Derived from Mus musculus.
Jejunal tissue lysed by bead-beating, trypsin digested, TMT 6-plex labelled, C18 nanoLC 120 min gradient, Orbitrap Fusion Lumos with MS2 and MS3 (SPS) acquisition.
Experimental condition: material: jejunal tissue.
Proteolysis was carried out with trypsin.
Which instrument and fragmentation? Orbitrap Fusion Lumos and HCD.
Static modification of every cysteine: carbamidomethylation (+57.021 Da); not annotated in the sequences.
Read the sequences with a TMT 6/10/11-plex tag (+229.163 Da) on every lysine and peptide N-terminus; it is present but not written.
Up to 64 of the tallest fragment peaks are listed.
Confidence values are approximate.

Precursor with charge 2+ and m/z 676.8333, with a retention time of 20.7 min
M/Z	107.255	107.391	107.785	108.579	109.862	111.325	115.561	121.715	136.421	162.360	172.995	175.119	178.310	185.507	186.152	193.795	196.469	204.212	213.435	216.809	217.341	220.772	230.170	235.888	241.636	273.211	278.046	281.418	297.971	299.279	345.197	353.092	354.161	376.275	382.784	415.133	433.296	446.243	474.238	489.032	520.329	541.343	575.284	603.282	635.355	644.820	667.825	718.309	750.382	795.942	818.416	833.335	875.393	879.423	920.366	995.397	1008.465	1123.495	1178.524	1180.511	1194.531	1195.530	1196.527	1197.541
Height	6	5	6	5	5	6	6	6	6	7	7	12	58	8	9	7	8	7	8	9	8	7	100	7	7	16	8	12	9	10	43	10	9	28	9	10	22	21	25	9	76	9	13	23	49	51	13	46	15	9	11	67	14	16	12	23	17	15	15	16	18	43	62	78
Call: DEEDDSGK, probability 99%
Modifications: only the fixed ones
Monoisotopic mass: 1351.6509 Da
Share of listed intensity explained: 46%
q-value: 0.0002
Protein: Heat shock protein HSP 90-beta (Hsp90ab1, P11499)
Residues: 256-263
Measured neutral mass: 1351.652 Da
Cleavage: one end was not made by the enzyme
Residues whose order the peaks leave open: none
Ions assigned: {"230.170": "intact tag", "345.197": "b1", "376.275": "y1", "433.296": "y2", "446.243": "a2", "474.238": "b2", "520.329": "y3", "575.284": "a3", "603.282": "b3", "635.355": "y4", "667.825": "p-H2O²⁺", "718.309": "b4", "750.382": "y5", "833.335": "b5", "879.423": "y6", "920.366": "b6", "1008.465": "y7"}